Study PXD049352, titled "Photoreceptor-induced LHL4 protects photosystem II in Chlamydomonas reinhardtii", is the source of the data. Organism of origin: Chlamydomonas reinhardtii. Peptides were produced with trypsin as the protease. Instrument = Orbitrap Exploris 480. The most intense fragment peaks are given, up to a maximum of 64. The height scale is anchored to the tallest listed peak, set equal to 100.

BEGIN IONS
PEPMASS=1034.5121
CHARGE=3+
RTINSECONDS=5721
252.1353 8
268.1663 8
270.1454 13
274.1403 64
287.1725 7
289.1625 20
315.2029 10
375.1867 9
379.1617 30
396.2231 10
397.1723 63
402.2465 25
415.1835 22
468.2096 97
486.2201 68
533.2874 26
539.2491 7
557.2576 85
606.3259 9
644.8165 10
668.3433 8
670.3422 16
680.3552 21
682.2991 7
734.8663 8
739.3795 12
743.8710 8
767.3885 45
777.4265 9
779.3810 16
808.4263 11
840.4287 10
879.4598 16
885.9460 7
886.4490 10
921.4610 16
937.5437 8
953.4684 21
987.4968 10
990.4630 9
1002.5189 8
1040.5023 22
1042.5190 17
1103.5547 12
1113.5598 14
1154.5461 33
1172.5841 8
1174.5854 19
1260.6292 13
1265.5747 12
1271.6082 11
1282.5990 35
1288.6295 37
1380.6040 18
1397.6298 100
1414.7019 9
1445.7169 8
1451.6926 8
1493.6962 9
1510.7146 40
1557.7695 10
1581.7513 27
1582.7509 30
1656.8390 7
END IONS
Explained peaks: [(274.14, "y3+"), (375.19, "y4+"), (808.43, "y7+"), (879.46, "y8+"), (1042.52, "y9+"), (1113.56, "y10+"), (1260.63, "y11+"), (1445.72, "y13+"), (268.17, "b3+"), (396.22, "b4+"), (990.46, "b9+"), (1103.55, "b10+"), (1174.59, "b11+"), (1288.63, "b12+"), (644.82, "b12++"), (743.87, "b14++"), (1557.77, "b15+"), (779.38, "b15++"), (1656.84, "b16+"), (885.95, "b17++"), (921.46, "b18++"), (1414.70, "b26++"), (606.33, "b6-NH3+"), (1271.61, "b12-NH3+"), (734.87, "b14-H2O++"), (252.14, "internal-PTA-H2O"), (270.15, "internal-PTA"), (886.45, "b17++ M+1")]
Sequence: GPIQNLDDHLANPTAVNAFAYATK(+57.02)FTPSA
Estimated probability: 70%
Observed mass: 3100.514 Da